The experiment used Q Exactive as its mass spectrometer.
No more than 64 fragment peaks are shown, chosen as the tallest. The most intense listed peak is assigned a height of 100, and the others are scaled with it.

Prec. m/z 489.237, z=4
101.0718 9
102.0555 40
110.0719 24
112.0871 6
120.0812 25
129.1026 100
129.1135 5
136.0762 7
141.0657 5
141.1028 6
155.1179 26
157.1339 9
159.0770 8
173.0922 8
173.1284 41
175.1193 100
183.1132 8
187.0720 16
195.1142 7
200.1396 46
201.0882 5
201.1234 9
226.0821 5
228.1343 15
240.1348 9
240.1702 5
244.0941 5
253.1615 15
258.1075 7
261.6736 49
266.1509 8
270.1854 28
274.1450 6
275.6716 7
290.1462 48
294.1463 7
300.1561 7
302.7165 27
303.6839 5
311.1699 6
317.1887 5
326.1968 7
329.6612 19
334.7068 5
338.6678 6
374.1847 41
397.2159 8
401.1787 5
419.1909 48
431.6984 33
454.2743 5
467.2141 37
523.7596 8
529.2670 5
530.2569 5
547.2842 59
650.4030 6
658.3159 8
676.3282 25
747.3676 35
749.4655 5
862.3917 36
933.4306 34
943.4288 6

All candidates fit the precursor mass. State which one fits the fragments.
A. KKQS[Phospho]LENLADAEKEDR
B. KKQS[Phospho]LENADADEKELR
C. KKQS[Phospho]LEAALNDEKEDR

Best fit: A

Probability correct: 99%
Identified fragments: immonium Q = 101.0718; immonium E = 102.0555; immonium R-NH3 = 112.0871; b(2)++ = 129.1026; immonium R = 129.1135; internal AD-CO = 159.0770; internal AE-CO = 173.0922; y(1) = 175.1193; internal AD = 187.0720; internal NL-CO = 200.1396; internal AE = 201.0882; internal EN-H2O = 226.0821; internal NL = 228.1343; b(2)-NH3 = 240.1702; internal EN = 244.0941; internal ADA = 258.1075; y(4)++ = 274.1450; y(2) = 290.1462; internal LAD = 300.1561; y(5)-H2O++ = 329.6612; y(5)++ = 338.6678; y(6)++ = 374.1847; y(3)-H2O = 401.1787; y(3) = 419.1909; y(7)++ = 431.6984; b(4)-H3PO4 = 454.2743; y(8)++ = 467.2141; y(9)++ = 523.7596; y(4)-H2O = 529.2670; y(4)-NH3 = 530.2569; y(4) = 547.2842; y(5)-H2O = 658.3159; y(5) = 676.3282; y(6) = 747.3676; y(7) = 862.3917; y(8) = 933.4306